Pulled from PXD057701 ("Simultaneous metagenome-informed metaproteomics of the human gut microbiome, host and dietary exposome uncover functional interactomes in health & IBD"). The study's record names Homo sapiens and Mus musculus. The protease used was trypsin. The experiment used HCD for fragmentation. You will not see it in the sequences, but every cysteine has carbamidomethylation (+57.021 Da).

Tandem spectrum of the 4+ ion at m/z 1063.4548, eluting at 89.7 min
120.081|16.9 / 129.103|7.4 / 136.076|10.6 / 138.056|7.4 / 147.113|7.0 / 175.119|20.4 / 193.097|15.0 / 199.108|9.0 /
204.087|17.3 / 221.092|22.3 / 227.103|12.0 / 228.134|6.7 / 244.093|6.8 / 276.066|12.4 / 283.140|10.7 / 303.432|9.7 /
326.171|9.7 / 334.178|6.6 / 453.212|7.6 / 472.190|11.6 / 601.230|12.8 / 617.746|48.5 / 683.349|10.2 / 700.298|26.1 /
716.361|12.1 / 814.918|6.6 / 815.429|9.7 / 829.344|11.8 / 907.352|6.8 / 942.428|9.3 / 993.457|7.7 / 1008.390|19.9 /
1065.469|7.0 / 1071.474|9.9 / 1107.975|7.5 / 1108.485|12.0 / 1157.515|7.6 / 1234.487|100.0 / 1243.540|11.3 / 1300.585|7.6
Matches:
1. CDPVEVELEDQVVTATQSNICNEDDGVPETCYMYDR (confidence 0.90)
Modifications: only the fixed ones | Theoretical neutral mass: 4249.7708 Da | Precursor mass error: +4.5 ppm | Bonds covered: 12 of 35 | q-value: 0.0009 | Protein match: Immunoglobulin J chain (Jchain, P01592) | Location: 93-128 | Organism: Mus musculus | Neutral mass: 4249.790 Da
Peak identities: 136.076 is immonium Y, 175.119 is y1, 199.108 is int(PE-CO), 227.103 is int(PE), 228.134 is int(QV), 244.093 is int(DQ), 276.066 is b2, 326.171 is int(PVE), 453.212 is y3, 472.190 is b4, 601.230 is b5, 617.746 is y9++, 700.298 is b6, 829.344 is b7, 907.352 is y6, 942.428 is b8, 1008.390 is y7, 1071.474 is b9, 1234.487 is y9